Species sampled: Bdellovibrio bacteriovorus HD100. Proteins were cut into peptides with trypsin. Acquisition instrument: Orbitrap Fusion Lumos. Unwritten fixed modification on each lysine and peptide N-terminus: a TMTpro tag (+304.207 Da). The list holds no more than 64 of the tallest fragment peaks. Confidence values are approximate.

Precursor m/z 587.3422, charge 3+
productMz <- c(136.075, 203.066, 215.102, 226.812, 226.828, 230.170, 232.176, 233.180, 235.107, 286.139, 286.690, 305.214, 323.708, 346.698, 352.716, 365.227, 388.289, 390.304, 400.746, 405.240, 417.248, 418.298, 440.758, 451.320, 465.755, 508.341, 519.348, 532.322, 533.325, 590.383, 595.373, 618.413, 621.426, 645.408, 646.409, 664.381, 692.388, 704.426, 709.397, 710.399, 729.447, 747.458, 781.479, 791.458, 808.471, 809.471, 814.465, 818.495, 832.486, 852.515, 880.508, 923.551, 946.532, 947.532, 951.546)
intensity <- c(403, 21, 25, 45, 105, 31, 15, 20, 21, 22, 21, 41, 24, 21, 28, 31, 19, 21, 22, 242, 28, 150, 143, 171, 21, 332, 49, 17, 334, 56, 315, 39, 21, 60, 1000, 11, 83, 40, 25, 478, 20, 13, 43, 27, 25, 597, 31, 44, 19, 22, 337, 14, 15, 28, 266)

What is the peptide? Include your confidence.
IDIYAAVDSGK
Match confidence: very high, 99%

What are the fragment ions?
y1	451.32
y2	508.34
y3	595.37
y4	710.40
y5++	405.24
y6++	440.76
b1	418.30
b2	533.33
b3	646.41
b4	809.47
b5	880.51
b6	951.55
y4-H2O	692.39
y4-H2O++	346.70
b4-H2O	791.46
a1	390.30
a3	618.41
a4	781.48
a5	852.52
a6	923.55
int(DS)	203.07
int(VD)	215.10
int(YA)	235.11
int(AVD)	286.14
immonium Y	136.08
cleaved tag	305.21

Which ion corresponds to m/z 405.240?
The peak at m/z 405.240 belongs to y5++, i.e. the last 5 residues (VDSGK), charge 2+.

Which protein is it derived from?
Putative flp pilus assembly protein CpaB (CpaB, Q6MRH1), residues 143 to 153.

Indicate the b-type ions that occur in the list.
b1, b2, b3, b4, b5 and b6.